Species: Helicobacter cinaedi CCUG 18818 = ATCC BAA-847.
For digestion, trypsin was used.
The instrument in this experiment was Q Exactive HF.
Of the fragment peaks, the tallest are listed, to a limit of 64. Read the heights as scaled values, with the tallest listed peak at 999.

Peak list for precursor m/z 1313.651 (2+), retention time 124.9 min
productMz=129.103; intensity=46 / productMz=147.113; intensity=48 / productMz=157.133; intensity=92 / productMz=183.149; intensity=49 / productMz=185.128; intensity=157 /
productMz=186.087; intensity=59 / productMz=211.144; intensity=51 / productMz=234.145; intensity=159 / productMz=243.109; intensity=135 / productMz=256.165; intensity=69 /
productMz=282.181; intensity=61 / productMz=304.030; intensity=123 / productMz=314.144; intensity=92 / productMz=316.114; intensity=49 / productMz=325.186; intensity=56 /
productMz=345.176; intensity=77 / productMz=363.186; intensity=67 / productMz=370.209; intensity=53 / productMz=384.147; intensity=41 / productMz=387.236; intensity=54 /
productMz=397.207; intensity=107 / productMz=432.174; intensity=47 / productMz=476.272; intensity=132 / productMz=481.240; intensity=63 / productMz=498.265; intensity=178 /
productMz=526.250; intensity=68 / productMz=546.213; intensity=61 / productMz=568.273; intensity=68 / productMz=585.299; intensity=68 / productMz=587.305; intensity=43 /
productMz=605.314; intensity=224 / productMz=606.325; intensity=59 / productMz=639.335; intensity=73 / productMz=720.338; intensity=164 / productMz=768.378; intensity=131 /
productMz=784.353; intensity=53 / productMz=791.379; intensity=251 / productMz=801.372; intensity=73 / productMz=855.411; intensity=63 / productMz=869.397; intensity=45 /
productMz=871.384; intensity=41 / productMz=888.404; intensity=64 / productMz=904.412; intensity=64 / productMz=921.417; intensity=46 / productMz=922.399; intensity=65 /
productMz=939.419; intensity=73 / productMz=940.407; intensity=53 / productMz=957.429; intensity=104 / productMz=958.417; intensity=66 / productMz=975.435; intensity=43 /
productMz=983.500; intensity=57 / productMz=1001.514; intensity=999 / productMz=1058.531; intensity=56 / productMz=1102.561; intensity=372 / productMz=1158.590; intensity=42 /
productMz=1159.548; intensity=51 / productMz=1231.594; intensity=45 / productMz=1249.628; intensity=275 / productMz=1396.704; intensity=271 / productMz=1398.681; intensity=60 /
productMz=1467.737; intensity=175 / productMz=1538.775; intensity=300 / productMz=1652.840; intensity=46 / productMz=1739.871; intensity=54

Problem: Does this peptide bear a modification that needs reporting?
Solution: Yes (deamidation on N20).

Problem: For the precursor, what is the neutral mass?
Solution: Result 2625.287 Da; calc: (m/z − 1.00728) × 2.

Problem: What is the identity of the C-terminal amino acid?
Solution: That is lysine (K).

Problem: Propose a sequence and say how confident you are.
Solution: ALANQSTDSSIAAFFTPIAN[Deamidated]ELESK [99%]

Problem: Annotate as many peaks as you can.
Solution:
y1-18: 129.103
y1: 147.113
a2: 157.133
internal-PI-28: 183.149
b2: 185.128
internal-AN: 186.087
internal-PI: 211.144
y2: 234.145
internal-NQ: 243.109
b3: 256.165
internal-PIA: 282.181
internal-ANQ: 314.144
internal-AN[Deamidated]E: 316.114
y3-18: 345.176
y3: 363.186
b4: 370.209
internal-PIAN[Deamidated]: 397.207
internal-QSTD: 432.174
y4: 476.272
b5-17: 481.240
b5: 498.265
internal-PIAN[Deamidated]E: 526.250
b6-17: 568.273
b6: 585.299
y5-18: 587.305
y5: 605.314
internal-PIAN[Deamidated]EL: 639.335
y6: 720.338
b8-17: 784.353
y7: 791.379
b8: 801.372
b9-17: 871.384
b9: 888.404
b10-18: 957.429
b10-17: 958.417
b10: 975.435
y9-18: 983.500
y9: 1001.514
y10: 1102.561
b12: 1159.548
y11: 1249.628
y12: 1396.704
y13: 1467.737
y14: 1538.775

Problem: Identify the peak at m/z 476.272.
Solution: The signal at m/z 476.272 corresponds to y4, namely the last 4 residues (LESK), charge 1+.

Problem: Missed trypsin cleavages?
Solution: Missed cleavages: none.

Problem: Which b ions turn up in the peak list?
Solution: b2, b3, b4, b5, b6, b8, b9, b10 and b12.